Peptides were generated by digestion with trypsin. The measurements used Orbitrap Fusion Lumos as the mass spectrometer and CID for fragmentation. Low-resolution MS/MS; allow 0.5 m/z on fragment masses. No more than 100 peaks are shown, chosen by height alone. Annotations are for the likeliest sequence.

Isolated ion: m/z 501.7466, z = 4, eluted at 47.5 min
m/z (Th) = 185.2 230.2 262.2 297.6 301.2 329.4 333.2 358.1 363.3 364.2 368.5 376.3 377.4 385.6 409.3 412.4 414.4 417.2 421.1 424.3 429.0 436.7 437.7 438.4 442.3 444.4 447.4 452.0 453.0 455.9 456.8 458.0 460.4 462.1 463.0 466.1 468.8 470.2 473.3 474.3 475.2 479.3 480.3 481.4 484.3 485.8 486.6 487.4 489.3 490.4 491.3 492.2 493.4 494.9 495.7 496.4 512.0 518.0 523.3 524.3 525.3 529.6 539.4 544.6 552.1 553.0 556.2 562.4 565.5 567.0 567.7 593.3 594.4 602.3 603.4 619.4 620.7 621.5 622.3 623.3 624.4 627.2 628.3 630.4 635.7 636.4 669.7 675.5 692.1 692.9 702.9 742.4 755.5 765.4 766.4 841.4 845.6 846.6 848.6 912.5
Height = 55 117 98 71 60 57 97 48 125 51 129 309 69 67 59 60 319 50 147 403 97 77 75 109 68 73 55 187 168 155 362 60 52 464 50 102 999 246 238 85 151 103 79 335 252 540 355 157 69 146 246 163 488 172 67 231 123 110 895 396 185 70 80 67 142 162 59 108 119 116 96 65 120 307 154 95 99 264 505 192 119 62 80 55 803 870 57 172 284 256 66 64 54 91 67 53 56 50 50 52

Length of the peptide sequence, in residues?
Residues: 14.

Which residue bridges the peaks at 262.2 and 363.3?
They sit 101.1 apart, and that matches threonine (T) (residue mass 101.0).

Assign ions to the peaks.
ion	m/z
y_4+	523.3
b_8++	635.7
y_5+	622.3
y_4+ iso1	524.3
b_3+	602.3
b_9++	692.1
b_2+	473.3
y_5+ iso1	623.3
b_5++	452.0
b_3+ iso1	603.4
y_9++	552.1
y_9+++ or y_6++	368.5
y_3+	363.3
b_7++	567.0
y_10++	620.7
y_2+	262.2
b_4+	765.4
b_2+ iso1	474.3
y_7++	436.7
b_1+	358.1

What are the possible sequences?
[TMT6plex]-QDEYHMVHLVC[Carbamidomethyl]TSR
Confidence in the match: high
Alternatives: none found

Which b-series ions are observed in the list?
b1, b2, b3, b4, b5, b7, b8 and b9.

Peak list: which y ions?
y2, y3, y4, y5, y7, y9 and y10.